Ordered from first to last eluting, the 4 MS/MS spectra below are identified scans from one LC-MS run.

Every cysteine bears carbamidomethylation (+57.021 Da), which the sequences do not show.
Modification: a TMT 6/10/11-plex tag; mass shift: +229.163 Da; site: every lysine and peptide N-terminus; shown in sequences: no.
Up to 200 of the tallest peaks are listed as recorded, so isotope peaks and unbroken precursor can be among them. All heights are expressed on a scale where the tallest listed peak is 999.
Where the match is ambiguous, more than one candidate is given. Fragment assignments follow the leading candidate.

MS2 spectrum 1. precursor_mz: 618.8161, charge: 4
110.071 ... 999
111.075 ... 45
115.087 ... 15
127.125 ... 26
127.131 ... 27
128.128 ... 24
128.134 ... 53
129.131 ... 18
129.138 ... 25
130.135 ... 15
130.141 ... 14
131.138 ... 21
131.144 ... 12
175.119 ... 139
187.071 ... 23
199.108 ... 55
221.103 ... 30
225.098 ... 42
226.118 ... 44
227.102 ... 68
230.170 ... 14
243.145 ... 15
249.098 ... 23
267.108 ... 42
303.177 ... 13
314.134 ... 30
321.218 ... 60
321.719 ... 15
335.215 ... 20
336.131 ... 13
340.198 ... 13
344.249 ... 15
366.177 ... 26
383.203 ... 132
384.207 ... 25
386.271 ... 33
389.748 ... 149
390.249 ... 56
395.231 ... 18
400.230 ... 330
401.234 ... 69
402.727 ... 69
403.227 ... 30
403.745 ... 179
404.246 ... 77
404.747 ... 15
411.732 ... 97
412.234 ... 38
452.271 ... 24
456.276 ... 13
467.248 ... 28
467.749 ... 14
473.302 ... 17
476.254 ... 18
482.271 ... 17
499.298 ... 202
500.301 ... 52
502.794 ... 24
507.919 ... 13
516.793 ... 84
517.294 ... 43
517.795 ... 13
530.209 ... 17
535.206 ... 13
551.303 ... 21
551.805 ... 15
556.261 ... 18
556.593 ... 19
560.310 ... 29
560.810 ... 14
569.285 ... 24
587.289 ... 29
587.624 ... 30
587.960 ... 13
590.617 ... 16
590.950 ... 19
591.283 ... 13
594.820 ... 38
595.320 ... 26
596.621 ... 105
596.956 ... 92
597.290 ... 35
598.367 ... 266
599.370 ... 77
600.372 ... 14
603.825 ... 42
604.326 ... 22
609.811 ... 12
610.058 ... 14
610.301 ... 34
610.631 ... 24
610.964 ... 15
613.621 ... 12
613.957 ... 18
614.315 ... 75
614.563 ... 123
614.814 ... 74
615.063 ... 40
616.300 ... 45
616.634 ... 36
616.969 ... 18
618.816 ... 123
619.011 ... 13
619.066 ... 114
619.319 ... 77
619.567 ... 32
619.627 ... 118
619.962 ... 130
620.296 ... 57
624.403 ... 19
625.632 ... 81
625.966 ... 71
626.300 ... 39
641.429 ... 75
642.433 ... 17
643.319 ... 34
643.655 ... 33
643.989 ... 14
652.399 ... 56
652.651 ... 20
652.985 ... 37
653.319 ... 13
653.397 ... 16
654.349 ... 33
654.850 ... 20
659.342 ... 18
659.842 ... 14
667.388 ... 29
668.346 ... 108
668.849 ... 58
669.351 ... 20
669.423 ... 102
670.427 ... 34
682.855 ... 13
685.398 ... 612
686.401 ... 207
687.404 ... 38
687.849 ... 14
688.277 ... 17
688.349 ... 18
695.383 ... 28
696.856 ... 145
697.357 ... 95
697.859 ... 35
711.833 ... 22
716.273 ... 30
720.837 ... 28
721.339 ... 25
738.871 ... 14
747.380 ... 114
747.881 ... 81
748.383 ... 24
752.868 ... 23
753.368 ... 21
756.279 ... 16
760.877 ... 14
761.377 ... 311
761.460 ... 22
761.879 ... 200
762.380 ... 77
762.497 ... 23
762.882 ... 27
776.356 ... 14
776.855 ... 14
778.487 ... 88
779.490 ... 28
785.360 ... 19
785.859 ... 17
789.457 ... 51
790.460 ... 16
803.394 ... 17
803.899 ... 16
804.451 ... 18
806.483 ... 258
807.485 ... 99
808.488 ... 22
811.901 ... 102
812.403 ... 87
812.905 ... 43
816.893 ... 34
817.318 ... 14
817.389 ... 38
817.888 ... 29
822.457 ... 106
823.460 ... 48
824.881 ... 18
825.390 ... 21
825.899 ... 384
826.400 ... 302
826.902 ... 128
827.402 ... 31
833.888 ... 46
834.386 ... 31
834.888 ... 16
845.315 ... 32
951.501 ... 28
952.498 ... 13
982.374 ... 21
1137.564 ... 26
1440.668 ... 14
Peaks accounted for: 110.07 -> imm. H, 111.08 -> imm. H+i, 127.13 -> reporter ion, 127.13 -> reporter ion, 128.13 -> reporter ion, 128.13 -> reporter ion, 129.13 -> reporter ion, 129.14 -> reporter ion, 130.14 -> reporter ion, 130.14 -> reporter ion, 131.14 -> reporter ion, 131.14 -> reporter ion, 175.12 -> y1, 187.07 -> internal EG, 199.11 -> internal PE-CO, 225.10 -> internal HS, 226.12 -> internal PQ, 227.10 -> internal PE, 230.17 -> tag ion, 249.10 -> internal EH-H2O, 267.11 -> internal EH, 303.18 -> y2, 314.13 -> internal PES, 335.22 -> b4(2+), 383.20 -> y3-NH3, 384.21 -> y3-NH3+i, 386.27 -> b1, 395.23 -> b5-NH3(2+), 400.23 -> y3, 401.23 -> y3+i, 402.73 -> y7-H2O(2+), 403.23 -> y7-H2O(2+)+i, 403.75 -> b5(2+), 404.25 -> b5(2+)+i, 404.75 -> b5(2+)+2i, 411.73 -> y7(2+), 412.23 -> y7(2+)+i, 452.27 -> b6(2+), 456.28 -> b2-NH3, 467.25 -> y8-H2O(2+), 467.75 -> y8-H2O(2+)+i, 473.30 -> b2, 476.25 -> y8(2+), 482.27 -> y4-NH3, 499.30 -> y4, 500.30 -> y4+i, 507.92 -> b12(3+), 516.79 -> b7(2+), 517.29 -> b7(2+)+i, 517.80 -> b7(2+)+2i, 530.21 -> internal PESSE, 551.30 -> b8-H2O(2+), 551.81 -> b8-H2O(2+)+i, 556.26 -> y15(3+), 556.59 -> y15(3+)+i, 560.31 -> b8(2+), 560.81 -> b8(2+)+i, 569.29 -> y10(2+), 594.82 -> b9-H2O(2+), 595.32 -> b9-H2O(2+)+i, 596.62 -> b14(3+), 596.96 -> b14(3+)+i, 597.29 -> b14(3+)+2i, 598.37 -> y5, 599.37 -> y5+i, 600.37 -> y5+2i, 603.83 -> b9(2+), 604.33 -> b9(2+)+i, 614.32 -> precursor-H2O(4+), 614.56 -> precursor-NH3(4+), 614.81 -> precursor-NH3(4+)+i, 615.06 -> precursor-NH3(4+)+2i, 618.82 -> precursor(4+), 619.07 -> precursor(4+)+i, 619.32 -> precursor(4+)+2i, 619.57 -> precursor(4+)+3i, 625.63 -> b15(3+), 625.97 -> b15(3+)+i, 626.30 -> b15(3+)+2i, 641.43 -> a4, 642.43 -> a4+i, 652.40 -> b4-NH3, 659.34 -> b10-H2O(2+), 659.84 -> b10-H2O(2+)+i, 667.39 -> y6-H2O, 668.35 -> b10(2+), 668.85 -> b10(2+)+i, 669.35 -> b10(2+)+2i, 669.42 -> b4, 670.43 -> b4+i, 685.40 -> y6, 686.40 -> y6+i, 687.40 -> y6+2i, 687.85 -> b11-H2O(2+), 688.35 -> b11-NH3(2+), 696.86 -> b11(2+), 697.36 -> b11(2+)+i, 697.86 -> b11(2+)+2i, 711.83 -> y13-H2O(2+), 720.84 -> y13(2+), 721.34 -> y13(2+)+i, 752.87 -> b12-NH3(2+), 753.37 -> b12-NH3(2+)+i, 761.38 -> b12(2+), 761.88 -> b12(2+)+i, 762.38 -> b12(2+)+2i, 762.88 -> b12(2+)+3i, 776.36 -> y14-H2O(2+), 776.86 -> y14-H2O(2+)+i, 778.49 -> a5, 779.49 -> a5+i, 785.36 -> y14(2+), 785.86 -> y14(2+)+i, 789.46 -> b5-NH3, 790.46 -> b5-NH3+i, 804.45 -> y7-H2O, 806.48 -> b5, 807.49 -> b5+i, 808.49 -> b5+2i, 816.89 -> b13-H2O(2+), 817.39 -> b13-NH3(2+), 817.89 -> b13-NH3(2+)+i, 822.46 -> y7, 823.46 -> y7+i, 824.88 -> y15-H2O(2+), 825.39 -> y15-H2O(2+)+i, 825.90 -> b13(2+), 826.40 -> b13(2+)+i, 826.90 -> b13(2+)+2i, 827.40 -> b13(2+)+3i, 833.89 -> y15(2+), 834.39 -> y15(2+)+i, 834.89 -> y15(2+)+2i, 951.50 -> y8, 952.50 -> y8+i, 1137.56 -> y10, 1440.67 -> y13
Putative peptide: RSPVHPESSEGEEHSVVPQR, probability 0.99
Precursor mass error: -0.1 ppm; Bonds covered: 18 of 19; Order taken from the database: P3-V4

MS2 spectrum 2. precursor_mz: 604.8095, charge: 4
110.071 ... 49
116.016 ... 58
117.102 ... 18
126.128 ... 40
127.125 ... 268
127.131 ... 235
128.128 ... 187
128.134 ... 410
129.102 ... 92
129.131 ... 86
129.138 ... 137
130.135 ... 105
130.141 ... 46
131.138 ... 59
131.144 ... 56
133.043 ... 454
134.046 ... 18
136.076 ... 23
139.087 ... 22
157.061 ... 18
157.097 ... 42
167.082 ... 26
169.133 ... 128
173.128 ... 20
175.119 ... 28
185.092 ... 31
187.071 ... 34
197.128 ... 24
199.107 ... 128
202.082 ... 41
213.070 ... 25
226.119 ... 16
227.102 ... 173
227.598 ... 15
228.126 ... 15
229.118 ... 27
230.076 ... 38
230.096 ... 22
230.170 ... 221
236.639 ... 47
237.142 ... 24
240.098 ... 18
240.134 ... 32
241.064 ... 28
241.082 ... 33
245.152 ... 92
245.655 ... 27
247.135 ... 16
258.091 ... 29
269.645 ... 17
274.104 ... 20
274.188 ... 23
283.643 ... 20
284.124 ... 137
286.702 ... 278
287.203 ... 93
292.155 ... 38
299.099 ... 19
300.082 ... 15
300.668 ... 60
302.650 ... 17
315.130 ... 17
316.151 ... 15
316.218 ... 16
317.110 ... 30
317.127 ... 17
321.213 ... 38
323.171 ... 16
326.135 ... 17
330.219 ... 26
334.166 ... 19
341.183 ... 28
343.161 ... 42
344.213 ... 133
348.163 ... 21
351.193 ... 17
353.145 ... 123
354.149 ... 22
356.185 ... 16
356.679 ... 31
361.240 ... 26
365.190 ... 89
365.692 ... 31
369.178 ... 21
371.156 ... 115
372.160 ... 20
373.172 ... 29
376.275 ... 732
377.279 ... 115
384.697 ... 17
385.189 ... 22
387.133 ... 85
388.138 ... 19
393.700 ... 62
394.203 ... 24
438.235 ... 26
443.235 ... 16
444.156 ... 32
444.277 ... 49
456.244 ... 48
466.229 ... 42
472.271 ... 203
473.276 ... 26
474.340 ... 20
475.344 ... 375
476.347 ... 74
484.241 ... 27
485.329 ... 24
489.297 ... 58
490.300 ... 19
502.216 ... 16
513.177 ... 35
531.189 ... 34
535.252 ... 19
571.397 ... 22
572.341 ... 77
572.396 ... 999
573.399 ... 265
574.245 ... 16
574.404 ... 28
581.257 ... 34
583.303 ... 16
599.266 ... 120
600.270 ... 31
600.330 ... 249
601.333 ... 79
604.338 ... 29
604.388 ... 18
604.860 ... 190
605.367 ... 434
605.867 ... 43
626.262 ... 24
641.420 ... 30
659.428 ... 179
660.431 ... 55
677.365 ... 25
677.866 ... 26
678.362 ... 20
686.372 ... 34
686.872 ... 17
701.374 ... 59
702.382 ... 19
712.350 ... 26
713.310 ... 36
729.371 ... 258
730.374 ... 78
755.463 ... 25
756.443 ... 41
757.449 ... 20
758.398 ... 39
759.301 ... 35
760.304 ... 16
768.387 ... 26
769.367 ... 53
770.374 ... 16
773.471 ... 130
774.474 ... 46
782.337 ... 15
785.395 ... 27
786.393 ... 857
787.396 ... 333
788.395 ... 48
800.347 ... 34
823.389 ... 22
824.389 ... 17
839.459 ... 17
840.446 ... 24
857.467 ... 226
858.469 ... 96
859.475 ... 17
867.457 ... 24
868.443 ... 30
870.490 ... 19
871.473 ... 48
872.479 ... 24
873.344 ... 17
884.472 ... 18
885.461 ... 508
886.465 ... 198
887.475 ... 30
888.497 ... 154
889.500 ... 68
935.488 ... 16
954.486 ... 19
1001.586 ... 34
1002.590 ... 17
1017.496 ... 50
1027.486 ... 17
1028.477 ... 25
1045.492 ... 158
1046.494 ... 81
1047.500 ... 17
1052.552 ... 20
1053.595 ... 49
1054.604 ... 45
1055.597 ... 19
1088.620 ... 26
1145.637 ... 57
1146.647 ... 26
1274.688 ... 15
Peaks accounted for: 126.13 -> reporter ion, 127.13 -> reporter ion, 127.13 -> reporter ion, 128.13 -> reporter ion, 128.13 -> reporter ion, 129.10 -> internal GV-CO, 129.13 -> reporter ion, 129.14 -> reporter ion, 130.14 -> reporter ion, 130.14 -> reporter ion, 131.14 -> reporter ion, 131.14 -> reporter ion, 133.04 -> imm. C(cam), 134.05 -> imm. C(cam)+i, 157.10 -> internal GV, 167.08 -> internal SP-H2O, 169.13 -> internal PV-CO, 185.09 -> internal SP, 187.07 -> internal EG, 197.13 -> internal PV, 199.11 -> internal PE-CO, 202.08 -> internal NS, 227.10 -> internal PE, 229.12 -> internal ID, 230.08 -> internal DN, 230.10 -> internal CP-CO, 230.17 -> tag ion, 258.09 -> internal CP, 274.10 -> internal EGS, 284.12 -> internal PEG, 286.70 -> y3(2+), 287.20 -> y3(2+)+i, 299.10 -> internal DNS-H2O, 315.13 -> internal QEG, 316.15 -> internal SID, 316.22 -> a1, 317.11 -> internal DNS, 317.13 -> internal GVC, 321.21 -> y4-H2O(2+), 330.22 -> y4(2+), 343.16 -> internal IDN, 344.21 -> b1, 371.16 -> internal PEGS, 372.16 -> internal PEGS+i, 373.17 -> internal GSID, 376.28 -> y1, 377.28 -> y1+i, 387.13 -> internal CPE, 388.14 -> internal CPE+i, 444.16 -> internal CPEG, 444.28 -> a2, 472.27 -> b2, 473.28 -> b2+i, 475.34 -> y2, 476.35 -> y2+i, 484.24 -> internal PEGSI, 572.40 -> y3, 573.40 -> y3+i, 574.40 -> y3+2i, 583.30 -> b3-NH3, 599.27 -> internal PEGSID, 600.27 -> internal PEGSID+i, 600.33 -> b3, 601.33 -> b3+i, 641.42 -> y4-H2O, 659.43 -> y4, 660.43 -> y4+i, 677.37 -> y11-H2O(2+), 677.87 -> y11-H2O(2+)+i, 678.36 -> y11-H2O(2+)+2i, 686.37 -> y11(2+), 686.87 -> y11(2+)+i, 701.37 -> a4, 702.38 -> a4+i, 712.35 -> b4-NH3, 729.37 -> b4, 730.37 -> b4+i, 755.46 -> y5-H2O, 756.44 -> y5-NH3, 757.45 -> y5-NH3+i, 758.40 -> a5, 768.39 -> b5-H2O, 769.37 -> b5-NH3, 770.37 -> b5-NH3+i, 773.47 -> y5, 774.47 -> y5+i, 786.39 -> b5, 787.40 -> b5+i, 788.40 -> b5+2i, 857.47 -> a6, 858.47 -> a6+i, 859.48 -> a6+2i, 867.46 -> b6-H2O, 868.44 -> b6-NH3, 870.49 -> y6-H2O, 871.47 -> y6-NH3, 872.48 -> y6-NH3+i, 885.46 -> b6, 886.47 -> b6+i, 887.48 -> b6+2i, 888.50 -> y6, 889.50 -> y6+i, 1001.59 -> y7, 1002.59 -> y7+i, 1017.50 -> a7, 1027.49 -> b7-H2O, 1045.49 -> b7, 1046.49 -> b7+i, 1047.50 -> b7+2i, 1088.62 -> y8, 1145.64 -> y9, 1146.65 -> y9+i, 1274.69 -> y10
Putative peptide: NQQEGVCPEGSIDNSPVK, probability 0.99
Precursor mass error: -0.7 ppm; Bonds covered: 17 of 17; Order taken from the database: none

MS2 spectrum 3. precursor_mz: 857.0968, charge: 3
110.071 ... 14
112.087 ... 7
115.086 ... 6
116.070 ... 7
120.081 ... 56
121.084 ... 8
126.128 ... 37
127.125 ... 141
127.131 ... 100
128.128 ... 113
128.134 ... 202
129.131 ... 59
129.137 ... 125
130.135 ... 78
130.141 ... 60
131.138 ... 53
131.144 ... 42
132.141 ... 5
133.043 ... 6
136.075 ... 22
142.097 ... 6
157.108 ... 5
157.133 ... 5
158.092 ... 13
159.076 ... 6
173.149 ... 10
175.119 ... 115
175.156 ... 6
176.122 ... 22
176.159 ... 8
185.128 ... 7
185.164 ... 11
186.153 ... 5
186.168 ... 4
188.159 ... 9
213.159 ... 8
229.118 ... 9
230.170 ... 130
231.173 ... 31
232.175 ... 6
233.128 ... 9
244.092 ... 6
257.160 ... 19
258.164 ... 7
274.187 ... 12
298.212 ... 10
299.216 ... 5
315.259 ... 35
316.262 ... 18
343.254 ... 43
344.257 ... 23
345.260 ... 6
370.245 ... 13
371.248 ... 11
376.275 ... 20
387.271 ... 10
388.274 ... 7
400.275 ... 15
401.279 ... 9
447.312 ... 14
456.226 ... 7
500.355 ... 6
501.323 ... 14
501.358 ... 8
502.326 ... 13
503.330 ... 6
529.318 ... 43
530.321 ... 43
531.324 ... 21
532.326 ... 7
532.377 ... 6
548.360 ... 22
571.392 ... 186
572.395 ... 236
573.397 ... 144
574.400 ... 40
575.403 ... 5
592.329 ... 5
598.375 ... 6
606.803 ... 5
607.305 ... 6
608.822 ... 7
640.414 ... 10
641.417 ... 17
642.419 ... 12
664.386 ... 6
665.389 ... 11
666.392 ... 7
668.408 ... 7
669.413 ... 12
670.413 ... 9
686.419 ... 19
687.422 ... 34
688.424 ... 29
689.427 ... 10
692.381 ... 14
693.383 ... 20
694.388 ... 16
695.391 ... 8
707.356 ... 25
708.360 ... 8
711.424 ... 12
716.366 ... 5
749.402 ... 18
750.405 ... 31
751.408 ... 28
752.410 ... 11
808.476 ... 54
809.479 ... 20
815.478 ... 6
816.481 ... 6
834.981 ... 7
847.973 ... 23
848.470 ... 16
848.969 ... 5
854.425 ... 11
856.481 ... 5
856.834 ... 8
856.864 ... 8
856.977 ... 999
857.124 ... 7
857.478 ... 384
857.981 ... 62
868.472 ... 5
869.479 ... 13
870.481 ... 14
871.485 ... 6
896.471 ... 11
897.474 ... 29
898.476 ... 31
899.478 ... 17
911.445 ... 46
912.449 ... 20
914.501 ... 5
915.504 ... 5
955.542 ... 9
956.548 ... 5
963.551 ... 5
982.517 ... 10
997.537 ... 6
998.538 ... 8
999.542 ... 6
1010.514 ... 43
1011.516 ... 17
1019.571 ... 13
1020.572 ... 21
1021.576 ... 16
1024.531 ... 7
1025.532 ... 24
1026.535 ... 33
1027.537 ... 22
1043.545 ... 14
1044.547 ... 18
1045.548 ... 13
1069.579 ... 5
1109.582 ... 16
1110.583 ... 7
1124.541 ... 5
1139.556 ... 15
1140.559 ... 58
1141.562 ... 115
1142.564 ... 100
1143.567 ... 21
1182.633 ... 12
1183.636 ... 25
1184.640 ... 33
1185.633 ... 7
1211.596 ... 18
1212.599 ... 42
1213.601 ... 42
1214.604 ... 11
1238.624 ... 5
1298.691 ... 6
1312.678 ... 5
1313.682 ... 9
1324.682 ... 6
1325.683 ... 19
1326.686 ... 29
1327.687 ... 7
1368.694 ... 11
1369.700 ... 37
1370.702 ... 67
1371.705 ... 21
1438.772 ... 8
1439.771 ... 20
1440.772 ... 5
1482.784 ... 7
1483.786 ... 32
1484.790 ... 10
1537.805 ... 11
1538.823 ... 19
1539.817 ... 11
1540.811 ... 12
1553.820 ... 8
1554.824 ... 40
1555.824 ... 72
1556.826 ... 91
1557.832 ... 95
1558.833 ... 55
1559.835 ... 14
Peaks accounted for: 120.08 -> imm. F, 121.08 -> imm. F+i, 126.13 -> reporter ion, 127.13 -> reporter ion, 127.13 -> reporter ion, 128.13 -> reporter ion, 128.13 -> reporter ion, 129.13 -> reporter ion, 129.14 -> reporter ion, 130.14 -> reporter ion, 130.14 -> reporter ion, 131.14 -> reporter ion, 131.14 -> reporter ion, 132.14 -> reporter ion+i, 133.04 -> imm. C(cam), 136.08 -> imm. Y, 230.17 -> tag ion, 231.17 -> tag ion+i, 232.18 -> tag ion+2i, 376.28 -> y1, 447.31 -> y2, 548.36 -> y3, 592.33 -> b3, 707.36 -> b4, 708.36 -> b4+i, 711.42 -> y4, 808.48 -> y5, 809.48 -> y5+i, 854.43 -> b5, 911.45 -> b6, 912.45 -> b6+i, 955.54 -> y6, 956.55 -> y6+i, 982.52 -> a7, 1010.51 -> b7, 1011.52 -> b7+i, 1109.58 -> b8, 1110.58 -> b8+i, 1238.62 -> b9
Putative peptide: YAQDFGVVEESCFPYTAK, probability 0.90
Precursor mass error: +2.9 ppm; Bonds covered: 13 of 17; Order taken from the database: Y1-Q3, E10-C12

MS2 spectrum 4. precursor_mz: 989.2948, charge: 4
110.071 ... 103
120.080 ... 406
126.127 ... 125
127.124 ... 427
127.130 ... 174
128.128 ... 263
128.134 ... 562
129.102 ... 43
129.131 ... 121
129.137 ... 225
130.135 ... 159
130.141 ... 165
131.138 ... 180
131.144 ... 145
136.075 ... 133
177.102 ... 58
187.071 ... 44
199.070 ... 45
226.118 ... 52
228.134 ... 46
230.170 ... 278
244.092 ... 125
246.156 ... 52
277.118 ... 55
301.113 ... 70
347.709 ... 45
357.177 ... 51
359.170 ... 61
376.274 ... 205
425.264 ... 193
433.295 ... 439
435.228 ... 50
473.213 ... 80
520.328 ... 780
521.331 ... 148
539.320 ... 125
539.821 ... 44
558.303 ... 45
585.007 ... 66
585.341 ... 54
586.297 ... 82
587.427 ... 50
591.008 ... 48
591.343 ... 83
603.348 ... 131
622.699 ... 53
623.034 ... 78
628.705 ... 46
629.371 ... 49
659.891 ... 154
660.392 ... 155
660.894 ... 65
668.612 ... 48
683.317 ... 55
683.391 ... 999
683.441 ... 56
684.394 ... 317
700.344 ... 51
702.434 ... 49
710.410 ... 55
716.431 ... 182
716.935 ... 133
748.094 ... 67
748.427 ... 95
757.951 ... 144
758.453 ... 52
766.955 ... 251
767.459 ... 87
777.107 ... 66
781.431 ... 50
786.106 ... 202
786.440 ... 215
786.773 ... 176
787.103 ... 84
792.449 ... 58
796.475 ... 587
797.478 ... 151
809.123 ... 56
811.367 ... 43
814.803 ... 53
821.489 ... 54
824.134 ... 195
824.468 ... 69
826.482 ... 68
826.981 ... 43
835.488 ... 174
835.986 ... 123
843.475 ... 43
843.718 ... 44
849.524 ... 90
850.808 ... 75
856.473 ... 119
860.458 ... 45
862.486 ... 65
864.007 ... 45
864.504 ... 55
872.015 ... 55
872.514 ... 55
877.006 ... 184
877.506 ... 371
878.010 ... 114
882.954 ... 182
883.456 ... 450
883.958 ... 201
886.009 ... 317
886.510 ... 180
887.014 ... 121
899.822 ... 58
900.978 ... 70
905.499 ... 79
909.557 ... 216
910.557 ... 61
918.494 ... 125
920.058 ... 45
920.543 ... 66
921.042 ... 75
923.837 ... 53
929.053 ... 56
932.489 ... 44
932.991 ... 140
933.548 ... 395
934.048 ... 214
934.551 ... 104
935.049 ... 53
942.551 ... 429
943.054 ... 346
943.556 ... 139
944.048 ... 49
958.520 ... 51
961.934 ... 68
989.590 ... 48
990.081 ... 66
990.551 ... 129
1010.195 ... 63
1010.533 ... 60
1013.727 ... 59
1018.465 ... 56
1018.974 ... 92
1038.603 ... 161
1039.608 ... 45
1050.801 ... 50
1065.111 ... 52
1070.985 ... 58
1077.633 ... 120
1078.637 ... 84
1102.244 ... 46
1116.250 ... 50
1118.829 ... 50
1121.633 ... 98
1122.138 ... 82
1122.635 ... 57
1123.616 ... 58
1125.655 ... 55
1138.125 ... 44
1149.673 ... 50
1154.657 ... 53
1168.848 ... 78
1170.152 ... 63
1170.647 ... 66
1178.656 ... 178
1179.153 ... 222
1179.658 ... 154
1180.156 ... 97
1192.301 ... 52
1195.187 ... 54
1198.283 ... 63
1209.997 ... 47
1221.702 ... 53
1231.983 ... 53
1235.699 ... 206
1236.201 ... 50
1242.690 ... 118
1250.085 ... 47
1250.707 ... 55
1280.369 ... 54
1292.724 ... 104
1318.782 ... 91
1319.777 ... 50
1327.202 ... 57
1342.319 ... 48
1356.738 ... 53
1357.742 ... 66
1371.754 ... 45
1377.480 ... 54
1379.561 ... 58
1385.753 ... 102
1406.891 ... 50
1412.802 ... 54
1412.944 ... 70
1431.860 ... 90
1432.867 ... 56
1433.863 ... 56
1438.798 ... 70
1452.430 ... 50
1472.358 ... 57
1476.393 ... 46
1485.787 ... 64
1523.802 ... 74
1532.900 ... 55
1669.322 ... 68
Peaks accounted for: 110.07 -> imm. H, 120.08 -> imm. F, 126.13 -> reporter ion, 127.12 -> reporter ion, 127.13 -> reporter ion, 128.13 -> reporter ion, 128.13 -> reporter ion, 129.13 -> reporter ion, 129.14 -> reporter ion, 130.14 -> reporter ion, 130.14 -> reporter ion, 131.14 -> reporter ion, 131.14 -> reporter ion, 136.08 -> imm. Y, 187.07 -> internal EG, 228.13 -> internal NI, 230.17 -> tag ion, 244.09 -> internal DQ, 277.12 -> internal FE, 301.11 -> internal NEG, 357.18 -> internal LDQ, 359.17 -> internal PFN, 376.27 -> y1, 425.26 -> b3(2+), 433.30 -> y2, 473.21 -> internal PFNN, 520.33 -> y3, 521.33 -> y3+i, 539.32 -> b5(2+), 539.82 -> b5(2+)+i, 586.30 -> internal PFNNI, 587.43 -> b1, 591.01 -> b11(3+), 591.34 -> b11(3+)+i, 603.35 -> b6(2+), 628.71 -> b12(3+), 659.89 -> b7(2+), 660.39 -> b7(2+)+i, 660.89 -> b7(2+)+2i, 683.39 -> y4, 684.39 -> y4+i, 700.34 -> internal PFNNIN, 716.43 -> b8(2+), 716.94 -> b8(2+)+i, 748.09 -> b15(3+), 748.43 -> b15(3+)+i, 757.95 -> b9-H2O(2+), 758.45 -> b9-H2O(2+)+i, 766.96 -> b9(2+), 767.46 -> b9(2+)+i, 786.11 -> b16(3+), 786.44 -> b16(3+)+i, 786.77 -> b16(3+)+2i, 787.10 -> b16(3+)+3i, 796.48 -> y5, 797.48 -> y5+i, 826.48 -> b10-H2O(2+), 826.98 -> b10-H2O(2+)+i, 835.49 -> b10(2+), 835.99 -> b10(2+)+i, 849.52 -> b3, 877.01 -> b11-H2O(2+), 877.51 -> b11-H2O(2+)+i, 878.01 -> b11-H2O(2+)+2i, 886.01 -> b11(2+), 886.51 -> b11(2+)+i, 887.01 -> b11(2+)+2i, 909.56 -> y6, 910.56 -> y6+i, 923.84 -> b20(3+), 933.55 -> b12-H2O(2+), 934.05 -> b12-H2O(2+)+i, 934.55 -> b12-H2O(2+)+2i, 935.05 -> b12-H2O(2+)+3i, 942.55 -> b12(2+), 943.05 -> b12(2+)+i, 943.56 -> b12(2+)+2i, 1038.60 -> y7, 1039.61 -> y7+i, 1077.63 -> b5, 1078.64 -> b5+i, 1121.63 -> b15(2+), 1122.14 -> b15(2+)+i, 1122.64 -> b15(2+)+2i, 1178.66 -> b16(2+), 1179.15 -> b16(2+)+i, 1179.66 -> b16(2+)+2i, 1180.16 -> b16(2+)+3i, 1242.69 -> y9, 1318.78 -> b7, 1319.78 -> b7+i, 1356.74 -> b19(2+), 1431.86 -> b8, 1432.87 -> b8+i, 1433.86 -> b8+2i, 1485.79 -> y11, 1532.90 -> b9
Putative peptide: KFDLDQLITHTLPFNNINEGFELLYSGK, probability 0.99
Precursor mass error: -1.2 ppm; Bonds covered: 22 of 27; Order taken from the database: F2-D3, L4-D5, P13-N15, N18-E19

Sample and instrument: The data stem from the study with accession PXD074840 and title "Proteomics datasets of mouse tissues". Source organism: Mus musculus. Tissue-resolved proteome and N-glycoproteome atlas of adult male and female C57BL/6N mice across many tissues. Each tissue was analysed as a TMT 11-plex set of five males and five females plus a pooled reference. The peptides result from digestion with trypsin. Instrument: Orbitrap Exploris 240, HCD.